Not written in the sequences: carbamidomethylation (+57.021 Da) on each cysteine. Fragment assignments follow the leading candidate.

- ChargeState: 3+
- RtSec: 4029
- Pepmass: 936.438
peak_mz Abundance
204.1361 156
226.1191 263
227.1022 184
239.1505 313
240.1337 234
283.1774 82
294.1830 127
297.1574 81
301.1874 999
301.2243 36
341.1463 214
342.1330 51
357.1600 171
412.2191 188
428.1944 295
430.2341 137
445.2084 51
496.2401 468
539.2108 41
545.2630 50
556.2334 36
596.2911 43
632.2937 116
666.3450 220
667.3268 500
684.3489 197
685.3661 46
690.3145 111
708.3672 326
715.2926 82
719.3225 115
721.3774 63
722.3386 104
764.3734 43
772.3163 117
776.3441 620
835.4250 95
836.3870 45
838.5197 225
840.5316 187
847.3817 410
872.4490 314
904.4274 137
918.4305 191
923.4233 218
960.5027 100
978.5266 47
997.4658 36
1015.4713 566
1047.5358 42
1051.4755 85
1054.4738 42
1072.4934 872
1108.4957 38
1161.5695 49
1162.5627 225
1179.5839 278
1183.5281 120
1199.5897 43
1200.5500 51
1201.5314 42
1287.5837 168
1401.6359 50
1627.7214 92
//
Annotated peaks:
  204.1361 y2 +GK
  301.1874 y3 +P
  430.2341 y4 +E
  545.2630 y5 +D
  632.2937 y6 +S
  719.3225 y7 +S
  776.3441 y8 +G
  847.3817 y9 +A
  1015.4713 y11 +PA
  1072.4934 y12 +G
  1200.5500 y13 +Q
  1287.5837 y14 +S
  1401.6359 y15 +N
  1627.7214 y17 +PE
  684.3489 b6
  1179.5839 b11
  283.1774 y3-H2O
  412.2191 y4-H2O
  997.4658 y11-H2O
  1054.4738 y12-H2O
  1183.5281 y13-NH3
  239.1505 b2-H2O
  240.1337 b2-NH3
  596.2911 b5-NH3
  666.3450 b6-H2O
  667.3268 b6-NH3
  764.3734 b7-NH3
  960.5027 b9-NH3
  1047.5358 b10-NH3
  1161.5695 b11-H2O
  1162.5627 b11-NH3
  226.1191 int. PQ
  227.1022 int. PE
  294.1830 int. PPV
  297.1574 int. GPAA
  341.1463 int. PEN
  342.1330 int. DPE
  357.1600 int. PQM
  428.1944 int. PQMA
  496.2401 int. PPVSD
  556.2334 int. PENSQ
Assignment: QKPQMAPPVSDPENSQGPAAGSSDEPGK via the M+1 peak (confidence 0.90)
Modified residues: none
Theoretical neutral mass: 2805.2876 Da
Share of listed intensity explained: 77%
Backbone bonds with an ion: 15 of 27
From protein: Cell division cycle-associated protein 2 (CDCA2, Q69YH5)
Organism: Homo sapiens
Residues whose order the peaks leave open: Q1-A6, P7-D11, P12-E13, P18-A19, G27-K28

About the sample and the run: The origin of the sample is Homo sapiens. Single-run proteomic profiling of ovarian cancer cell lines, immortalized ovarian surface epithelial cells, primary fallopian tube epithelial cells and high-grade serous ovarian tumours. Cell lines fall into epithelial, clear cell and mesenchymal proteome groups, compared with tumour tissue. Recorded for this sample: material: cell line; strain: CAOV3. Proteins were proteolysed with trypsin. Tandem mass spectra were obtained by HCD.